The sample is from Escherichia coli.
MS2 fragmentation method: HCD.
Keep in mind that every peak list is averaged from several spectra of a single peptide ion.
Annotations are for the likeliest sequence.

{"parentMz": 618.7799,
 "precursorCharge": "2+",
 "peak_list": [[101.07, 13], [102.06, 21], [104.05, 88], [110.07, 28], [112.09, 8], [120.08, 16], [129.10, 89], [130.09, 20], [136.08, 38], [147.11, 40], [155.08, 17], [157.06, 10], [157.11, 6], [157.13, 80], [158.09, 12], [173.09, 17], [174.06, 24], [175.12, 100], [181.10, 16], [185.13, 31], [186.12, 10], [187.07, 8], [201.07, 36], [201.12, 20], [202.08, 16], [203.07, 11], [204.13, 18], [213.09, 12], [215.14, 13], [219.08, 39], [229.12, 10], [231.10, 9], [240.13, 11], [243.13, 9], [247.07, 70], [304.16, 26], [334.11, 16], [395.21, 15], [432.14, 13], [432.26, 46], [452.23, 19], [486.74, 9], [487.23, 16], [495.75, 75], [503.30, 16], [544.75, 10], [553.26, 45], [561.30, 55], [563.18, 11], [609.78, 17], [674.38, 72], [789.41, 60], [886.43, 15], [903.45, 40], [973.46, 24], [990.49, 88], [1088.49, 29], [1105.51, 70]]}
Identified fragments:
| m/z | ion |
|---|---|
| 175.12 | y(1) |
| 304.16 | y(2) |
| 432.26 | y(3) |
| 561.30 | y(4) |
| 674.38 | y(5) |
| 789.41 | y(6) |
| 395.21 | y(6)^2+ |
| 903.45 | y(7) |
| 452.23 | y(7)^2+ |
| 990.49 | y(8) |
| 495.75 | y(8)^2+ |
| 1105.51 | y(9) |
| 553.26 | y(9)^2+ |
| 247.07 | b(2) |
| 334.11 | b(3) |
| 563.18 | b(5) |
| 157.11 | y(1)-H2O |
| 158.09 | y(1)-NH3 |
| 886.43 | y(7)-NH3 |
| 973.46 | y(8)-NH3 |
| 486.74 | y(8)-H2O^2+ |
| 487.23 | y(8)-NH3^2+ |
| 1088.49 | y(9)-NH3 |
| 544.75 | y(9)-NH3^2+ |
| 219.08 | a(2) |
| 609.78 | parent-H2O^2+ |
| 201.12 | int DL-CO |
| 202.08 | int SN |
| 203.07 | int DS |
| 215.14 | int LE-CO |
| 229.12 | int DL |
| 243.13 | int LE |
| 432.14 | int DSND |
| 102.06 | immonium E |
| 104.05 | immonium M |
| 112.09 | immonium R-NH3 |
Suggested sequence: MDSNDLEKER
ID confidence: 99%
Modified residues: none
Monoisotopic mass: 1235.5452 Da
Bond coverage: 9 of 9
Stretches of unproven order: none